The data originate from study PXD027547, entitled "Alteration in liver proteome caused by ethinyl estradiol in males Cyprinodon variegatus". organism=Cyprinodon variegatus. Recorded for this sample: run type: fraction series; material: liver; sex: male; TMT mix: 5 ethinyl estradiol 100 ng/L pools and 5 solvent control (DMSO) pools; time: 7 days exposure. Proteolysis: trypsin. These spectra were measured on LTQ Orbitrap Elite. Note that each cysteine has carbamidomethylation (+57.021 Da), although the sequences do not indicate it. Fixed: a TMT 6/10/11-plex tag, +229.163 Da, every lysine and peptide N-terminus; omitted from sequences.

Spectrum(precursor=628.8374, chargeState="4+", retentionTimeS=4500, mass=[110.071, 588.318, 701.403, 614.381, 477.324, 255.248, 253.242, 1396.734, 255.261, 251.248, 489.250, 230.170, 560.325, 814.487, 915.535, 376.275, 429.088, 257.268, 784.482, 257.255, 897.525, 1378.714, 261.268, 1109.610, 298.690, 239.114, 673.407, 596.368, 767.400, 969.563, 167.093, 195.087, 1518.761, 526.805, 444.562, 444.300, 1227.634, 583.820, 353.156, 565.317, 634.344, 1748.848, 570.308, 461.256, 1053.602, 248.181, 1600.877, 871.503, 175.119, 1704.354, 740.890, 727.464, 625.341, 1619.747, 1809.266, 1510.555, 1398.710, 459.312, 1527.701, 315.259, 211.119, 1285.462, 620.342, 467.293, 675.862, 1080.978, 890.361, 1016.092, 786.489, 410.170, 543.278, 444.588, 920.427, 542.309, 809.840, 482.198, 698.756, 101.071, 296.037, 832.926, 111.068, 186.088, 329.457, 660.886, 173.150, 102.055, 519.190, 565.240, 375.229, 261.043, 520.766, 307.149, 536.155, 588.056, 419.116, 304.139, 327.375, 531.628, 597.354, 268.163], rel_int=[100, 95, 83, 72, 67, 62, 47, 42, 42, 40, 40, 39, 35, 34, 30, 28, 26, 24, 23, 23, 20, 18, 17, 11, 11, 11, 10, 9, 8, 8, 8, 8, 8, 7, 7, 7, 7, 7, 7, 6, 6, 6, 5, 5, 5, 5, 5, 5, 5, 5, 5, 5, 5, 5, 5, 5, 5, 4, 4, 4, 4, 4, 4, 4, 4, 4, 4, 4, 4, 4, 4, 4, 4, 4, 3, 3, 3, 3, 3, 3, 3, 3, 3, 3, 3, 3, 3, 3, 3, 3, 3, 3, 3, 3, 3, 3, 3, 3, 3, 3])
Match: DGSVLLTHGGTEM[Oxidation]GQGLHTK
ID confidence: 99%
Alternatives: none close
PTMs: oxidation on M13
Chemical formula: C101[13C]8H180N28[15N]2O35S
Error: +1.9 ppm
Share of listed intensity explained: 64%
Bonds covered: 16 of 19
From protein: Xanthine dehydrogenase/oxidase (A0A3Q2CXN6)
Protein positions: 1043-1062
Neutral mass: 2511.320 Da
Order not fixed by the main ion series: D1-S3, G14-Q15
Explained peaks:
Imm-H	110.071
b4	588.318
b5	701.403
y3	614.381
y2	477.324
b12	1396.734
b3	489.250
whole tag	230.170
a4	560.325
b6	814.487
b7	915.535
y1	376.275
y5	784.482
b7-H2O	897.525
b12-H2O	1378.714
b9	1109.610
y3-H2O²⁺	298.690
internal TH	239.114
a5	673.407
y3-H2O	596.368
y7	969.563
internal HG-CO	167.093
internal HG	195.087
b8²⁺	526.805
y9-H2O	1227.634
b10²⁺	583.820
internal THGG	353.156
b11²⁺	634.344
b4-H2O	570.308
a3	461.256
y4	727.464
b11-H2O²⁺	625.341
y2-H2O	459.312
internal TH-CO	211.119
a6	786.489
Imm-Q	101.071
internal GQ	186.088
Imm-E	102.055
y3-NH3	597.354